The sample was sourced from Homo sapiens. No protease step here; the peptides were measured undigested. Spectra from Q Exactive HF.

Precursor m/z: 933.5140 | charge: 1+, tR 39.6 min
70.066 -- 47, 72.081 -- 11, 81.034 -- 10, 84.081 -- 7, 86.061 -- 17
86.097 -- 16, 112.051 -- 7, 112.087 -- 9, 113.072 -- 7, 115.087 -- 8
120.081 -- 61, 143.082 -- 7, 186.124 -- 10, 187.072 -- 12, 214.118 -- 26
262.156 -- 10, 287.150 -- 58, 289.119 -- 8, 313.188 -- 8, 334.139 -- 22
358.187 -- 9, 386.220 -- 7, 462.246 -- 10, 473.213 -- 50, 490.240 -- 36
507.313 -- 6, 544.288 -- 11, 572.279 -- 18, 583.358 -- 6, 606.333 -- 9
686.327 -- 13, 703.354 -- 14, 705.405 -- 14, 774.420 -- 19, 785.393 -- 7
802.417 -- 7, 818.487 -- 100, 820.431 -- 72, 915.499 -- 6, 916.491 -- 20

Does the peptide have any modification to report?
The answer is no.

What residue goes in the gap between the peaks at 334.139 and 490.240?
Gap 156.101: arginine (R), residue mass 156.101.

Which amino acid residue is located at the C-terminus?
Leucine or isoleucine, i.e. L/I.

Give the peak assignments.
  818.487 y7
  187.072 b2
  334.139 b3
  490.240 b4
  703.354 b6
  802.417 b7
  583.358 y5-17
  473.213 b4-17
  572.279 b5-17
  686.327 b6-17
  785.393 b7-17
  462.246 a4
  774.420 a7
  915.499 prec-18
  916.491 prec-17
  186.124 int VN-28
  214.118 int VN
  313.188 int VNV
  72.081 V immonium
  86.097 L/I immonium
  112.087 R-17 immonium
  120.081 F immonium

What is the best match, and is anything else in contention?
DAFRVNVI 0.99

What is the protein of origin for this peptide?
AP-2 complex subunit mu (AP2M1, Q96CW1), residues 30 to 37.

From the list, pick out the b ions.
b2, b3, b4, b6 and b7.

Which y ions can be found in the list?
y7.